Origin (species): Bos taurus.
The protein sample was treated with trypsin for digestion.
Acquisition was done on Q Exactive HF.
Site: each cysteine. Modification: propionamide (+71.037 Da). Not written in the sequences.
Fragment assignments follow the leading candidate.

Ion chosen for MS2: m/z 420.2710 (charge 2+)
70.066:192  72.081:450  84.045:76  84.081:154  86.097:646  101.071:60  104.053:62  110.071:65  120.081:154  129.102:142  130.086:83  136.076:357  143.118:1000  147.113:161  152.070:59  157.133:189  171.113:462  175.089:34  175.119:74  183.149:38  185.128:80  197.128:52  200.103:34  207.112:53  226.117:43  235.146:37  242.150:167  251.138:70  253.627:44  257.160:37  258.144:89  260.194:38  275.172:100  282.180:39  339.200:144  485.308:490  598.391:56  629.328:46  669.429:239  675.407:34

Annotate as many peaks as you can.
70.066  imm(P)
72.081  imm(V)
84.045  imm(Q-NH3)
84.081  imm(K-NH3)
86.097  imm(L/I)
101.071  imm(Q)
129.102  y(1)-H2O
130.086  y(1)-NH3
143.118  a(2)
147.113  y(1)
157.133  int(AL-CO)
171.113  b(2)
185.128  int(AL)
242.150  b(3)
257.160  y(2)-H2O
258.144  y(2)-NH3
275.172  y(2)
282.180  int(ALP)
339.200  int(PLQ)
485.308  y(4)
598.391  y(5)
669.429  y(6)

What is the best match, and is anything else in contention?
* AVALPLQK, 99%

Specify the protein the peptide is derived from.
Integrin alpha-6 (ITGA6, E1BFQ6), residues 69 to 76.